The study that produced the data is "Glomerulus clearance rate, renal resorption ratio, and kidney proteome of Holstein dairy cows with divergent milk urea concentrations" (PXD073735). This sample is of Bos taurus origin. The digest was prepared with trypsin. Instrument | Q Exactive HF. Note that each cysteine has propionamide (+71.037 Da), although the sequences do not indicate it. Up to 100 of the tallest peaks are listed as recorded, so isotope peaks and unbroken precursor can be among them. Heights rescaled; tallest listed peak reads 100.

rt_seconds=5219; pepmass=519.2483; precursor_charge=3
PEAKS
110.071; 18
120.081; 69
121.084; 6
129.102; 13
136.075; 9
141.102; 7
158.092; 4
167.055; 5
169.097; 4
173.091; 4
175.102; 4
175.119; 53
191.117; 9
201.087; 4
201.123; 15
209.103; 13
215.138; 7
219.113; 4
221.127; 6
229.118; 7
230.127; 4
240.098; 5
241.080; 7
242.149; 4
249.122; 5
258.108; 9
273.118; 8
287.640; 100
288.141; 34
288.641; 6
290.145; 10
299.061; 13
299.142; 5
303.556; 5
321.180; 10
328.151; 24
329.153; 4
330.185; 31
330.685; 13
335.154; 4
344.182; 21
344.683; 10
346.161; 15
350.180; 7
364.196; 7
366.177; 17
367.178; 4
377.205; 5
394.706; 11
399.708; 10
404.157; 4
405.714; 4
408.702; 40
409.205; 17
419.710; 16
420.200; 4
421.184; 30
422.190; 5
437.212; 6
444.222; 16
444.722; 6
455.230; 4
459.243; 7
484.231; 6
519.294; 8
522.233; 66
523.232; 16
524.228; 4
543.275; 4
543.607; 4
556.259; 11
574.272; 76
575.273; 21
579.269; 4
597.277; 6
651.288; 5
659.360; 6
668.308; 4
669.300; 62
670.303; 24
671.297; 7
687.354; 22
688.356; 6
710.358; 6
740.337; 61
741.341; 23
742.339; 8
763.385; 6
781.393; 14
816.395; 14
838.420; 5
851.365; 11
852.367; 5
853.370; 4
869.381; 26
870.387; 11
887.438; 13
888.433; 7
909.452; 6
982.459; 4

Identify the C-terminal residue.
Arginine [R].

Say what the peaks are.
175.119: y1 +R
290.145: y2 +D
421.184: y3 +M
522.233: y4 +T
669.300: y5 +F
335.154: y5(2+)
740.337: y6 +A
869.381: y7 +E
982.459: y8 +I
209.103: b2 +HA
346.161: b3 +H
459.243: b4 +L
230.127: b4(2+)
574.272: b5 +D
287.640: b5(2+)
687.354: b6 +I
344.182: b6(2+)
816.395: b7 +E
408.702: b7(2+)
887.438: b8 +A
444.222: b8(2+)
158.092: y1-NH3
273.118: y2-NH3
404.157: y3-NH3
651.288: y5-H2O
851.365: y7-H2O
597.277: y10-NH3(2+)
328.151: b3-H2O
556.259: b5-H2O
659.360: a6
173.091: EA-CO internal
191.117: AF-CO internal
201.087: EA internal
201.123: LD-CO internal
219.113: AF internal
221.127: FT-CO internal
229.118: LD internal
249.122: FT internal
366.177: HLD internal
437.212: AHLD internal
110.071: immonium H
120.081: immonium F
121.084: immonium F+i
288.141: b5(2+)+i
288.641: b5(2+)+2i
329.153: b3-H2O+i
344.683: b6(2+)+i
367.178: HLD internal+i
409.205: b7(2+)+i
422.190: y3+i
444.722: b8(2+)+i
523.232: y4+i
575.273: b5+i
670.303: y5+i
688.356: b6+i
741.341: y6+i
742.339: y6+2i
852.367: y7-H2O+i
853.370: y7-H2O+2i
870.387: y7+i

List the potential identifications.
1. HAHLDIEAFTMDR [0.99]

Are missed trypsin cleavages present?
Missed sites: 0.

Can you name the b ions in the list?
b2, b3, b4, b5, b6, b7 and b8.

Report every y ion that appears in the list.
y1, y2, y3, y4, y5, y6, y7 and y8.